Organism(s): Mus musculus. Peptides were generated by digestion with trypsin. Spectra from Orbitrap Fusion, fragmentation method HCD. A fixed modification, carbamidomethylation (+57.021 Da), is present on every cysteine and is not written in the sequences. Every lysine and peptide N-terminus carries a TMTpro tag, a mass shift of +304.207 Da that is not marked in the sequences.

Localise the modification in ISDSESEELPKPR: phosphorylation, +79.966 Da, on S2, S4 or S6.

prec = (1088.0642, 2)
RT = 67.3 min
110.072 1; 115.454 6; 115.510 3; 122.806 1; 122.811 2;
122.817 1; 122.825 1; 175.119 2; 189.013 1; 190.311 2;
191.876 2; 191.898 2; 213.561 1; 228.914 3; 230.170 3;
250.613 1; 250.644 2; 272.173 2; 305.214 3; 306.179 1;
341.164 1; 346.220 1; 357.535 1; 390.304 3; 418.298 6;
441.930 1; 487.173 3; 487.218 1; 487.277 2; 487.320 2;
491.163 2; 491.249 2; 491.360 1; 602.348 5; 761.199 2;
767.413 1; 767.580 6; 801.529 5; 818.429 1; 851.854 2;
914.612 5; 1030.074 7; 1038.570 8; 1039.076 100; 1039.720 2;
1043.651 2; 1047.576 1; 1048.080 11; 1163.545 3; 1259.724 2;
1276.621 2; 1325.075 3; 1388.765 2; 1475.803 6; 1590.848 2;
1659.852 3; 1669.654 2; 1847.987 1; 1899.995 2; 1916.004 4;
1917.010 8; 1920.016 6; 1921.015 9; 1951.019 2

A modification at S2 accounts for y10 at 1475.803 and y11 at 1590.848, whereas one at S4 does not. Localization to S2 is in line with y8 at 1259.724, y9 at 1388.765 and y10 at 1475.803; localization to S6 is not. The peptide is IS[+79.9663]DSESEELPKPR, with the modification on S2.

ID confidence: 0.99
Ion assignments: 1039.076 parent-H3PO4 2+, 1475.803 y10, 418.298 b1, 914.612 y5, 801.529 y4, 602.348 b3-H3PO4, 390.304 a1, 1659.852 y12-H3PO4, 1163.545 b8-H3PO4, 305.214 whole tag, 1259.724 y8, 1388.765 y9, 487.320 b2-H3PO4, 1276.621 b9-H3PO4, 1043.651 y6, 1590.848 y11, 272.173 y2, 175.119 y1, 818.429 b5-H3PO4